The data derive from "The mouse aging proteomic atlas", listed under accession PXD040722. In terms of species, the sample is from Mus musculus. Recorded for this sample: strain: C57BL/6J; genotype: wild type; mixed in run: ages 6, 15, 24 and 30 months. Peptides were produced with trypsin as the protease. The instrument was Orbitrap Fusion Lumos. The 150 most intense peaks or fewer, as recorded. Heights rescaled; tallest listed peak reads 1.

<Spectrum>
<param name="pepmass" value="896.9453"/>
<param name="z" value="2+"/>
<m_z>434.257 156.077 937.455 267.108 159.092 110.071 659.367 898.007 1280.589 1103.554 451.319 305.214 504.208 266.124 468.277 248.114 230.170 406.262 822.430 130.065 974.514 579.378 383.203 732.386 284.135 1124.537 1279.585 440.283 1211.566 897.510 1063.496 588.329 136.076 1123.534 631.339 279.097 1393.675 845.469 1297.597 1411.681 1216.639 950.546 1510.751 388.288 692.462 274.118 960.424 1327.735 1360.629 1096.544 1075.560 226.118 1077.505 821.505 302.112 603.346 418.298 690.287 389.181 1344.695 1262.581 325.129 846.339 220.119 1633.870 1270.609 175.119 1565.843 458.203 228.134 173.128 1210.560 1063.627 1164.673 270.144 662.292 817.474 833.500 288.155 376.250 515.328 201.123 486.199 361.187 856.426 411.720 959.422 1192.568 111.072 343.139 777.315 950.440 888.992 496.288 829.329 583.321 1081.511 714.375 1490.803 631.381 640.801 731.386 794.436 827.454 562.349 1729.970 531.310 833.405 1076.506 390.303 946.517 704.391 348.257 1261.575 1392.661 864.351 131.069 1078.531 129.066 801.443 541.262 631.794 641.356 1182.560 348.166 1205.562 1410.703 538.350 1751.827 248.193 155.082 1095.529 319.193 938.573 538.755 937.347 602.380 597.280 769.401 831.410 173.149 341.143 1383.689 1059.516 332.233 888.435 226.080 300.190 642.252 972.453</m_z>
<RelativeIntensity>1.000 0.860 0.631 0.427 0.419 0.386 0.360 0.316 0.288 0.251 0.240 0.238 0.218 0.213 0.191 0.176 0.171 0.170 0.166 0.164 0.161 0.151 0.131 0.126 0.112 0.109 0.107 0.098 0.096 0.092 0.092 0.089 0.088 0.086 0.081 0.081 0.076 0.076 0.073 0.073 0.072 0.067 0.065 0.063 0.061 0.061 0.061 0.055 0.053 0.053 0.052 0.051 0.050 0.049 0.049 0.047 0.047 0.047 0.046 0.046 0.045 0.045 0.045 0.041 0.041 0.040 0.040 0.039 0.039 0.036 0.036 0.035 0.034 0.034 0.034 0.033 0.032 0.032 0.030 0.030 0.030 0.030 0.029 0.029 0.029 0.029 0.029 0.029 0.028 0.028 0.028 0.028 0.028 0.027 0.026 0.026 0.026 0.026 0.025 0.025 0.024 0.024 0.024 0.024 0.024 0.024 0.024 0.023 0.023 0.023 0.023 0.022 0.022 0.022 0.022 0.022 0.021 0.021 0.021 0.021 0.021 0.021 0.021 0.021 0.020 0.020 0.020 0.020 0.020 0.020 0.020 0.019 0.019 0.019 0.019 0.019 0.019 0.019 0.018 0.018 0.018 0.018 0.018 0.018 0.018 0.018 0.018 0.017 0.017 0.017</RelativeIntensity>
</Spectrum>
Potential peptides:
#1 [+304.2071]-EPGAYDWSSIVQH, 99%
Mods: a TMTpro tag on the N-terminus | Molecular formula: C75[13C]7H118N18[15N]2O25 | Explained intensity: 55% | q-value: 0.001 | Protein's organism: Mus musculus | Measured neutral mass: 1791.876 Da
Matched peaks: 110.071 H immonium, 129.066 int. GA, 136.076 Y immonium, 155.082 int. PG, 156.077 y1, 159.092 W immonium, 173.128 int. SI-CO, 201.123 int. SI, 226.118 int. PGA, 228.134 int. VQ, 266.124 y2-H2O, 267.108 y2-NH3, 270.144 int. SSI-H2O, 274.118 int. WS, 279.097 int. YD, 284.135 y2, 288.155 int. SSI, 300.190 int. SIV, 302.112 int. DW, 305.214 whole tag, 383.203 y3, 389.181 int. PGAY, 406.262 a1, 434.257 b1, 496.288 y4, 504.208 int. PGAYD, 531.310 b2, 583.321 y5, 588.329 b3, 631.794 y11++, 641.356 b4-H2O, 659.367 b4, 690.287 int. PGAYDW, 794.436 a5, 822.430 b5, 856.426 y7, 888.435 parent-NH3++, 937.455 b6, 1123.534 b7, 1124.537 b7 isotope, 1192.568 b8-H2O, 1205.562 y10, 1210.560 b8, 1262.581 y11, 1279.585 b9-H2O, 1297.597 b9, 1392.661 b10-H2O